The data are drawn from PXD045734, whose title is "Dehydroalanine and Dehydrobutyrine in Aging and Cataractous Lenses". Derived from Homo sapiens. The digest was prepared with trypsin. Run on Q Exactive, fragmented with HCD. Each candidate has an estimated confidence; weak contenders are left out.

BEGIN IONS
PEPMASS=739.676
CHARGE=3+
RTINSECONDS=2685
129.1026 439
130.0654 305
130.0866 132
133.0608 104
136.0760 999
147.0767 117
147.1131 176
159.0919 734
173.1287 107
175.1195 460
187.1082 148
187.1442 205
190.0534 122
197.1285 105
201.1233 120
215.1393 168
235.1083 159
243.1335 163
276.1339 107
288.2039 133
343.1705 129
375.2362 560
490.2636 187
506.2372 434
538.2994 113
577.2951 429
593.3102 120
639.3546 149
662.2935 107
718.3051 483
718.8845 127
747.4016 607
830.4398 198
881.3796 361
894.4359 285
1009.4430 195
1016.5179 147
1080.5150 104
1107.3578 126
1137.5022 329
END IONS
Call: RGEYPDYQQWM(ox)GLSDSIR
Est. probability: 0.99
Modified residues: oxidation on M11 | Molecular formula: C96H141N27O32S | Calculated mass: 2215.9957 Da | Share of listed intensity explained: 65% | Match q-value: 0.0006 | Precursor neutral mass: 2216.006 Da
Labelled peaks:
ion	m/z
immonium Y	136.0760
immonium W	159.0919
internal LS-28	173.1287
y1	175.1195
internal LS	201.1233
y2	288.2039
b3	343.1705
y3	375.2362
y4	490.2636
b4	506.2372
y5	577.2951
b10^2	662.2935
y7	747.4016
y8-64	830.4398
b7	881.3796
y8	894.4359
b8	1009.4430
y9-64	1016.5179
y9	1080.5150
b9	1137.5022